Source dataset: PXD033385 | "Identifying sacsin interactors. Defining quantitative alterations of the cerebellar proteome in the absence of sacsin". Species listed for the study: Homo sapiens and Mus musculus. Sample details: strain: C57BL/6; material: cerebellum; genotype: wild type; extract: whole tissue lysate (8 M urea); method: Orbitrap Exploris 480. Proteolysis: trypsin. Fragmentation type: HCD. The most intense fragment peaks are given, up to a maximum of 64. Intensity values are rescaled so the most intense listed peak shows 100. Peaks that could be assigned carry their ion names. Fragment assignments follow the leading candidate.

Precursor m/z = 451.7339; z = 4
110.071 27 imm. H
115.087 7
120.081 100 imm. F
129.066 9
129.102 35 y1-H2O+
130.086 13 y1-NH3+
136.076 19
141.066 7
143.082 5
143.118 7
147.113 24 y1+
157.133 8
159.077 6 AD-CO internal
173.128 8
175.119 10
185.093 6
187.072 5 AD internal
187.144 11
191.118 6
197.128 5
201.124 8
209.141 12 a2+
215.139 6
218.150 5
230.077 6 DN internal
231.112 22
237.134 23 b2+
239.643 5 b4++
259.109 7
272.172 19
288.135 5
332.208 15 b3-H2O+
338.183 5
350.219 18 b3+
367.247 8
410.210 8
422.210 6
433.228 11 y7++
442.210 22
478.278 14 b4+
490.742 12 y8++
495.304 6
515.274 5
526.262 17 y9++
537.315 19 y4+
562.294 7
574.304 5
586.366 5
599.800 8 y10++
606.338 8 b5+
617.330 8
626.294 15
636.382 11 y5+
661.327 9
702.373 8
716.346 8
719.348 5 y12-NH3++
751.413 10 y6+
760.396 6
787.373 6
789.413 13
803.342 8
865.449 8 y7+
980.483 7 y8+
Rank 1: HVLQQFADNDVSRFK
Conf.: 99%
Mods: none
Molecular formula: C80H122N24O24
Monoisotopic mass: 1802.9064 Da
Matched intensity: 55%
Backbone bonds with an ion: 11 of 14
Species: Mus musculus